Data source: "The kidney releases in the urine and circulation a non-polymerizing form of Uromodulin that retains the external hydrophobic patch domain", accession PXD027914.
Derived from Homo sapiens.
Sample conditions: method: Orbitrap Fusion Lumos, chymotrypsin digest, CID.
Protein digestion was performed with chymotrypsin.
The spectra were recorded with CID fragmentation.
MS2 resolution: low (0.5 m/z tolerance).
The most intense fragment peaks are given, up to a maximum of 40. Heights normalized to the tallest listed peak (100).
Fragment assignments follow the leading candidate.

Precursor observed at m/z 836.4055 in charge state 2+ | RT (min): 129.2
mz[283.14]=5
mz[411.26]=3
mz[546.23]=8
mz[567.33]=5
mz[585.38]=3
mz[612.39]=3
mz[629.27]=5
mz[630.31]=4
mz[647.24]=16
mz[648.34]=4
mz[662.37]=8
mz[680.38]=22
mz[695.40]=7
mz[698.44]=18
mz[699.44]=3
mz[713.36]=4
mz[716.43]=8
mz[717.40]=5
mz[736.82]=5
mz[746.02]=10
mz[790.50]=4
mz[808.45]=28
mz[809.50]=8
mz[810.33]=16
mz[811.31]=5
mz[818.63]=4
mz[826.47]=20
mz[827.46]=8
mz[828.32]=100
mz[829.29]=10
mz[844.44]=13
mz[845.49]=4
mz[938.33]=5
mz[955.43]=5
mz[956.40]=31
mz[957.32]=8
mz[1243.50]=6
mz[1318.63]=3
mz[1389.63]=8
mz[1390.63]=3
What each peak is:
283.14,y2
828.32,y7
956.40,y8
1243.50,y11
716.43,b7
844.44,b8
1318.63,b12
1389.63,b13
713.36,y6-H2O
810.33,y7-H2O
938.33,y8-H2O
411.26,b4-H2O
585.38,b6-H2O
698.44,b7-H2O
826.47,b8-H2O
699.44,b7-H2O iso1
717.40,b7 iso1
811.31,y7-H2O iso1
829.29,y7 iso1
845.49,b8 iso1
957.32,y8 iso1
1390.63,b13 iso1
Proposed sequence: TLTISSLQPDDFATY (fairly confident)
Molecular formula: C75H114N16O27; Monoisotopic mass: 1670.8039 Da; Mass error: -4.5 ppm; Intensity explained: 65%; Cleavages seen: 5 of 14; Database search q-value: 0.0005